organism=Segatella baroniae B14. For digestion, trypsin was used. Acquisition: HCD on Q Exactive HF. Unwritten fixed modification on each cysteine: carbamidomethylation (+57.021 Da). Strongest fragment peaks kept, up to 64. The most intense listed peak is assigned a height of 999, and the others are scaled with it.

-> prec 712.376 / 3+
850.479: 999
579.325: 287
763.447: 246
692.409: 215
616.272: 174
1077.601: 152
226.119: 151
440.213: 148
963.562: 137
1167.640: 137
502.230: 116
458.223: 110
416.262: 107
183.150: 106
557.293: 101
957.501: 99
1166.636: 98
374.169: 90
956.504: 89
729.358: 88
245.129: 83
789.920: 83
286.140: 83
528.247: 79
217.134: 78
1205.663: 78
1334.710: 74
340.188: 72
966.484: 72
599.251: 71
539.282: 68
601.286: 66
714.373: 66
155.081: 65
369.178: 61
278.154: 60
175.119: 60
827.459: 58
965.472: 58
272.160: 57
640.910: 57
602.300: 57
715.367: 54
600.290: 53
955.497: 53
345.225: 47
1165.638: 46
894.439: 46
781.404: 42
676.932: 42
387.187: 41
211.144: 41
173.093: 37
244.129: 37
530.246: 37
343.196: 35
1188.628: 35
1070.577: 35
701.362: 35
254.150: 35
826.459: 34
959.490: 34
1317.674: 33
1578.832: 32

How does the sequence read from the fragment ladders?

For the precursor at m/z 712.376 in charge state 3+, the neutral mass is 2134.106 Da.

y series, read from the C-terminus, starting from water plus a proton (19.018):
y1 175.119: +156.101 = R
y3 345.225: +170.106 = a gap consistent with A + V, or G + L/I
y4 416.262: +71.037 = A
y5 579.325: +163.063 = Y
y6 692.409: +113.084 = L/I
y7 763.447: +71.038 = A
y8 850.479: +87.032 = S
y9 963.562: +113.083 = L/I
y10 1077.601: +114.039 = N
y11 1205.663: +128.062 = Q
y12 1334.710: +129.047 = E
y14 1578.832: +244.122 = a gap consistent with F + P, or L/I + M
From the last y ion up to MH+: 556.28 = a stretch of undetermined residues

Reading the b ions from the N-terminus, with a proton (1.007) as the start:
b2 173.093: +172.086 = a gap consistent with A + T
b3 244.129: +71.036 = A
b4 343.196: +99.067 = V
b5 458.223: +115.027 = D
b6 557.293: +99.070 = V

Together the steps give <gap 172.086>AVDV<gap 244.122>EQNLSALYA<gap 170.106>R, with each open stretch written as its mass. L = Leu or Ile.

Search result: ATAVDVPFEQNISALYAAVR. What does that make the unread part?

172.086: AT, 172.085 by calculation
244.122: PF, 244.121 by calculation
170.106: AV, 170.106 by calculation
Calculated mass 2134.106 Da; observed 2134.106 Da.

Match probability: 99%
Ions assigned: y8+ at 850.479, y5+ at 579.325, y7+ at 763.447, y6+ at 692.409, internal PFEQN at 616.272, y10+ at 1077.601, b3-H2O+ at 226.119, b5-H2O+ at 440.213, y9+ at 963.562, internal PFEQ at 502.230, b5+ at 458.223, y4+ at 416.262, b6+ at 557.293, internal PFE at 374.169, internal PFEQNI at 729.358, internal PF at 245.129, y14++ at 789.920, internal AVD at 286.140, internal PF-CO at 217.134, y11+ at 1205.663, y12+ at 1334.710, b6-H2O+ at 539.282, b2-H2O+ at 155.081, y1+ at 175.119, internal TAV at 272.160, y3+ at 345.225, y14-NH3++ at 781.404, internal TAVD at 387.187, b2+ at 173.093, b3+ at 244.129, b4+ at 343.196, y11-NH3+ at 1188.628, internal TAV-H2O at 254.150, y12-NH3+ at 1317.674, y14+ at 1578.832